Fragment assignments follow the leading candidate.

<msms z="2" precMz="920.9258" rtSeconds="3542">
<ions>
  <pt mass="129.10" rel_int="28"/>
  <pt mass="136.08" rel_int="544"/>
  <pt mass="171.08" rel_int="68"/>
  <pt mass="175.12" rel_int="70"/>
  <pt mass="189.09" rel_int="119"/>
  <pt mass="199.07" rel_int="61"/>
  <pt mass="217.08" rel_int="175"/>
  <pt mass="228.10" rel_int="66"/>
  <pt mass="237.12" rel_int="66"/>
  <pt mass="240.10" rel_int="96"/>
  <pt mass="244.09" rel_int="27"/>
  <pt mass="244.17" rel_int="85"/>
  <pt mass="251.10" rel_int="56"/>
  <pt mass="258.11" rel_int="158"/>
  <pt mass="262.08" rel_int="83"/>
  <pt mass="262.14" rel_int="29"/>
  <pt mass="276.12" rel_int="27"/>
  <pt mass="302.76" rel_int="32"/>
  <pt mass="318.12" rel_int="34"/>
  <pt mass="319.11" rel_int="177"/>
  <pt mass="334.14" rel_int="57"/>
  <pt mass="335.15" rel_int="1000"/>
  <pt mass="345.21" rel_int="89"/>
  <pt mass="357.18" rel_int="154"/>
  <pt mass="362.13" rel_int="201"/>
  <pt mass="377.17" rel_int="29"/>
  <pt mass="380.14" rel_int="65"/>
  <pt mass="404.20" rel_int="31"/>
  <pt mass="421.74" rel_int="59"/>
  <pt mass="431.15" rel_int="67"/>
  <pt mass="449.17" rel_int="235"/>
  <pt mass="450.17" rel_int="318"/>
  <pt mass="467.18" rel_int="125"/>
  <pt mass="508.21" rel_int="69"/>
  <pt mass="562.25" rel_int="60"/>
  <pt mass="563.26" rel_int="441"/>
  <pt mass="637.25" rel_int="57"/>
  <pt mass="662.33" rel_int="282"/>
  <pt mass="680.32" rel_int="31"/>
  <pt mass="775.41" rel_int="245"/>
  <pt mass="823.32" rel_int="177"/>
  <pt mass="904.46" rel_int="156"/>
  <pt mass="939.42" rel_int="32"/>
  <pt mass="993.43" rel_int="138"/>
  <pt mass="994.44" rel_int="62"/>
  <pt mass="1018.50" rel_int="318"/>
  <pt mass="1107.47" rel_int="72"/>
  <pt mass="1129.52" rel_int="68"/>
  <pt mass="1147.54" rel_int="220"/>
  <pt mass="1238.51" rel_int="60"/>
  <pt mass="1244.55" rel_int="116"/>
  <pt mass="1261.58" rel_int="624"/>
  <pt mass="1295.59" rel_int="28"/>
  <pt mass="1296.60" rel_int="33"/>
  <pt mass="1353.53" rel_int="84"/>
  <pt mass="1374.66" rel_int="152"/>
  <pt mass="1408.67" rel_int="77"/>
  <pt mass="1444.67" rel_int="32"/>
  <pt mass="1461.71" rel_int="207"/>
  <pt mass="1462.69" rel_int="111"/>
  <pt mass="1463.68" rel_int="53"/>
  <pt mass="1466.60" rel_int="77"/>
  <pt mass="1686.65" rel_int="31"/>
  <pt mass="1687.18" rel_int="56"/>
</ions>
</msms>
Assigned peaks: 175.12 [y1 +R] | 335.15 [y2 +C[+57.0215]] | 450.17 [y3 +D] | 563.26 [y4 +L] | 662.33 [y5 +V] | 775.41 [y6 +L] | 904.46 [y7 +E] | 1018.50 [y8 +N] | 1147.54 [y9 +E] | 1261.58 [y10 +N] | 1374.66 [y11 +L] | 1461.71 [y12 +S] | 217.08 [b2 +DT] | 380.14 [b3 +Y] | 467.18 [b4 +S] | 1129.52 [y9-H2O] | 1244.55 [y10-NH3] | 1444.67 [y12-NH3] | 199.07 [b2-H2O] | 362.13 [b3-H2O] | 449.17 [b4-H2O] | 562.25 [b5-H2O] | 189.09 [a2] | 244.09 [int. NE] | 251.10 [int. YS] | 357.18 [int. LNE] | 136.08 [immonium Y]
Candidate peptides:
1. DTYSLNENELVLDC[+57.0215]R, probability 0.99
Formula: C76H121N21O30S | Monoisotopic mass: 1839.8309 Da | Precursor error: +3.3 ppm | Bonds covered: 13 of 14 | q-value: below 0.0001 | Protein: Stretchin-Mlck, isoform U (Strn-Mlck, A0A0B4KG35)

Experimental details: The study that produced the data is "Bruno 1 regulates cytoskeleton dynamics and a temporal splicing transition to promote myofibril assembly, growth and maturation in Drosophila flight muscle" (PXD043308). In terms of species, the sample is from Drosophila melanogaster. Recorded for this sample: material: flight muscle. The proteins were cleaved with trypsin. Which instrument and fragmentation? Q Exactive HF and HCD.